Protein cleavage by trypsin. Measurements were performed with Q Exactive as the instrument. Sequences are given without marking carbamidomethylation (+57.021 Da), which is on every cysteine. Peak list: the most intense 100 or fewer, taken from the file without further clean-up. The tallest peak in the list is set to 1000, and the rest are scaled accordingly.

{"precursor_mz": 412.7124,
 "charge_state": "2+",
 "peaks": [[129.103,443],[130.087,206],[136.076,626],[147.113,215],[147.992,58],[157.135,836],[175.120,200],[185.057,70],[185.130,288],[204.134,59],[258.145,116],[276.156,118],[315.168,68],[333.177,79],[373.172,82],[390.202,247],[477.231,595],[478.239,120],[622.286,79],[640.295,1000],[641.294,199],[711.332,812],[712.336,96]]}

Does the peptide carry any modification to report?
Modifications to report: none.

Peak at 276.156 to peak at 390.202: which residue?
With a residue mass of 114.043, asparagine (N) matches the gap of 114.046.

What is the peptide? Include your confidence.
LAYSNEK
Confidence: almost certain, 99%

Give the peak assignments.
y1 = 147.113, y2 = 276.156, y3 = 390.202, y4 = 477.231, y5 = 640.295, y6 = 711.332, b2 = 185.130, y1-H2O = 129.103, y1-NH3 = 130.087, y2-H2O = 258.145, y3-NH3 = 373.172, y5-H2O = 622.286, a2 = 157.135, immonium Y = 136.076, y4 isotope = 478.239, y5 isotope = 641.294, y6 isotope = 712.336

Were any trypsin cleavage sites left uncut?
None.